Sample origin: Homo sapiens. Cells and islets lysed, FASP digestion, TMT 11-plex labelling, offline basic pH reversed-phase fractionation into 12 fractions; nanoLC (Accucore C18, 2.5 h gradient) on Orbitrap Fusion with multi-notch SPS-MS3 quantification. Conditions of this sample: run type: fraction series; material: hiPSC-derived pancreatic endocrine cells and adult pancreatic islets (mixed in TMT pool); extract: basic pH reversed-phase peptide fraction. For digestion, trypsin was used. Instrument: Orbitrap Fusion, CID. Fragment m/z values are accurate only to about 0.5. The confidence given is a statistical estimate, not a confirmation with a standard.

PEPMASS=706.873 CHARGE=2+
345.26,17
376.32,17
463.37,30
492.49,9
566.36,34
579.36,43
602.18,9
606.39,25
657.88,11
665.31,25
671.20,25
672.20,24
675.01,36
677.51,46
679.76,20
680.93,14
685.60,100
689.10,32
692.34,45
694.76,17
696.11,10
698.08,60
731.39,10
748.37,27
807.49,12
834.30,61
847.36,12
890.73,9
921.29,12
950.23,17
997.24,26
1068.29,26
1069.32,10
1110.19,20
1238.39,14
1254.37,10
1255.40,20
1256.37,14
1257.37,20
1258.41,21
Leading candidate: [+229.1629]-DFNVEYIQR 99%
Formula: C61[13C]4H98N15[15N]O19
Monoisotopic mass: 1411.7299 Da
Share of listed intensity explained: 31%
Cleavages seen: 6 of 8
Order taken from the database: V4-E5, I7-Q8
Ions assigned: {"y4": 579.36, "y6": 807.49, "y7": 921.29, "y8": 1068.29, "b1": 345.26, "b3": 606.39, "b5": 834.30, "b6": 997.24, "b8": 1238.39, "prec-H2O++": 698.08, "y8 13C": 1069.32}